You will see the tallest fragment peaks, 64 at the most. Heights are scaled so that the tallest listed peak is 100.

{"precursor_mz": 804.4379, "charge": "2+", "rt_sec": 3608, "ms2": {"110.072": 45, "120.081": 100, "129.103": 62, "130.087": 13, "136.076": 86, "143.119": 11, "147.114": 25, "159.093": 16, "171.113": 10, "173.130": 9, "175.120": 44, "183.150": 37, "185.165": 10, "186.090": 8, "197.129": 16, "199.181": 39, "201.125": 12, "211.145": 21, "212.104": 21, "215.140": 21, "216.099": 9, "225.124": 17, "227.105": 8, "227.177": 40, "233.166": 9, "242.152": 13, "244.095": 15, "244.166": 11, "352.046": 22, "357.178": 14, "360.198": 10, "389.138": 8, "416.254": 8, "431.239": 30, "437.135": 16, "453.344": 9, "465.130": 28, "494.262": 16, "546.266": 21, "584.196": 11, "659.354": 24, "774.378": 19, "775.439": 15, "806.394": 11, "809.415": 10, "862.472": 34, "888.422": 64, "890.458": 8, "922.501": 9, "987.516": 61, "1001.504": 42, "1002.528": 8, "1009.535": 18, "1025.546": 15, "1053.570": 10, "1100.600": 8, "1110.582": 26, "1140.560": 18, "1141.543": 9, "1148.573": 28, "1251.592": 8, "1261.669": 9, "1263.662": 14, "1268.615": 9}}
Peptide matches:
1) LLIQDYPYAVDGLK (prob. 90%)
Modifications: none
Molecular formula: C76H118N16O22
Theoretical neutral mass: 1606.8607 Da
Matched intensity: 26%
Backbone bonds with an ion: 6 of 13
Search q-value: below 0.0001
Measured neutral mass: 1606.861 Da
Residues whose order the peaks leave open: P7-L13
Assignments: 136.076 is immonium Y, 129.103 is y1-H2O, 227.177 is b2, 199.181 is a2, 862.472 is y8, 147.114 is y1, 1140.560 is y10, 1025.546 is y9, 357.178 is IQD internal, 130.087 is y1-NH3, 1268.615 is y11, 1251.592 is y11-NH3

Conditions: Proteolysis: trypsin. Acquired with HCD fragmentation.